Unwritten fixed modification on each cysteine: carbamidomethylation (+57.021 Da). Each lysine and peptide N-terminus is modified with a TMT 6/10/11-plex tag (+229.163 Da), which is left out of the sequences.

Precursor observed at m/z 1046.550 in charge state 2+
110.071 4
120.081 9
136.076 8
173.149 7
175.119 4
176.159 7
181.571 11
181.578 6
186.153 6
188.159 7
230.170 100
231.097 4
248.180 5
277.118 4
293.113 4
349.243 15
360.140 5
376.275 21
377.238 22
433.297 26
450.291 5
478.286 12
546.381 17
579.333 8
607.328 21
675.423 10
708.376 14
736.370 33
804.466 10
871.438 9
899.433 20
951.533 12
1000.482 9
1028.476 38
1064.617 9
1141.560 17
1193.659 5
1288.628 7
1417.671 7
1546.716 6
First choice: FTEEYQ[Deamidated]LFEELGK
Confidence: very high
Mods: deamidation on Q6
Elemental formula: C92[13C]8H148N16[15N]2O30
Intensity explained: 90%
Backbone bonds with an ion: 12 of 12
Taxon: Mus musculus
Labelled peaks: 120.081 is immonium F, 136.076 is immonium Y, 230.170 is cleaved tag, 231.097 is internal TE, 277.118 is internal FE, 293.113 is internal EY, 349.243 is a1, 360.140 is internal TEE, 376.275 is y1, 377.238 is b1, 433.297 is y2, 450.291 is a2, 478.286 is b2, 546.381 is y3, 579.333 is a3, 607.328 is b3, 675.423 is y4, 708.376 is a4, 736.370 is b4, 804.466 is y5, 871.438 is a5, 899.433 is b5, 951.533 is y6, 1000.482 is a6, 1028.476 is b6, 1064.617 is y7, 1141.560 is b7, 1193.659 is y8, 1288.628 is b8, 1417.671 is b9, 1546.716 is b10

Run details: The biological material was derived from Mus musculus. Sample conditions: strain: C57BL/6J background; material: hippocampus; time: postnatal day 20; extract: total proteome (phospho-enrichment flow-through), high-pH reversed-phase fraction; tmt mix: 5 control and 5 Ndr1/2 double knockout hippocampi; fraction: high-pH fraction 4. The peptides result from digestion with trypsin. Measured on Orbitrap Eclipse (HCD).